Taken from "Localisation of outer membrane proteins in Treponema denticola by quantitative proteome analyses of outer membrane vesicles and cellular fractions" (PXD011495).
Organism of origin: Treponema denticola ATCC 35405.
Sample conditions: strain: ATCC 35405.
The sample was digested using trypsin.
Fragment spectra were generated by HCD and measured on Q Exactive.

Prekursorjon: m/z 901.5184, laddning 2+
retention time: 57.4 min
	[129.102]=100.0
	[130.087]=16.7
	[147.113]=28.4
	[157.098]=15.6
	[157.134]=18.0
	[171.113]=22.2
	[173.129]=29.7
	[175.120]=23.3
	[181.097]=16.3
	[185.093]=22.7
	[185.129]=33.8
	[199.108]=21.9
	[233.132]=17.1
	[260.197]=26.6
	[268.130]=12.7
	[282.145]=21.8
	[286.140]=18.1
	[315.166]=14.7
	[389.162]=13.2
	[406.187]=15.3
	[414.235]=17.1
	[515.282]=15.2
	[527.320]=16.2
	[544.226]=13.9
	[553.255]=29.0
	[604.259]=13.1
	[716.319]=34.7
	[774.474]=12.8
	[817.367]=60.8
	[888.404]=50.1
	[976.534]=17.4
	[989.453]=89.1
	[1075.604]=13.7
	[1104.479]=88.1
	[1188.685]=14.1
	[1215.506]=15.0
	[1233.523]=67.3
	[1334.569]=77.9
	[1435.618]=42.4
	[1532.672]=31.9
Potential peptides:
1) TVKGEVIVSDSSGAVILK 0.90
Calculated monoisotopic mass: 1801.0197 Da
Backbone bonds with an ion: 7 of 17
From protein: Lipoprotein (TDE_0626, Q73Q18)
Residues: 438-455
Species: Treponema denticola
Observed mass: 1801.022 Da
Order not shown by the fragments: T1-E5, S9-D10, S11-I16
What each peak is: y1-H2O = 129.102 | y1-NH3 = 130.087 | y1 = 147.113 | a2 = 173.129 | y2 = 260.197 | b5 = 515.282 | y8 = 774.474 | y10 = 976.534 | y11 = 1075.604 | y12 = 1188.685